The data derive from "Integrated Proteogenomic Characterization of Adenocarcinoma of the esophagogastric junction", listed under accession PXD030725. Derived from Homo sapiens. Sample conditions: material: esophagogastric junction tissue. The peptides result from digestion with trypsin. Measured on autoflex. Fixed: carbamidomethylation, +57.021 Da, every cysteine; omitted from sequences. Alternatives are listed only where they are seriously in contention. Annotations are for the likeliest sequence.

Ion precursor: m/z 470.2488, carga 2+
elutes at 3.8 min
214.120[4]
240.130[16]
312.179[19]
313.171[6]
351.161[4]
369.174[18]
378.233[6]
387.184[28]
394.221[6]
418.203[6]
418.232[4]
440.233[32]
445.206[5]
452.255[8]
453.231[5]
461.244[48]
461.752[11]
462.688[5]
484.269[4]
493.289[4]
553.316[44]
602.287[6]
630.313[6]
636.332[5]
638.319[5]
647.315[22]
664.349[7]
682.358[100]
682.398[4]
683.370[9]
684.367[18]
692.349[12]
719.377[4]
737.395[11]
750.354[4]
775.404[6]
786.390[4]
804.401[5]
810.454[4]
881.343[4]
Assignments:
682.358 → y(5)
461.244 → precursor-H2O++
553.316 → y(4)
440.233 → y(3)
387.184 → b(3)
312.179 → y(2)
369.174 → b(3)-H2O
240.130 → b(2)-H2O
664.349 → y(5)-H2O
810.454 → y(6)
Ranking:
* EKELQHR - 0.99
Modified residues: none; Chemical formula: C39H66N14O13; Share of listed intensity explained: 61%; Bonds covered: 5 of 6; Source protein: Cell division cycle 5-like protein (CDC5L, Q99459); Position in protein: 781-787; Precursor neutral mass: 938.483 Da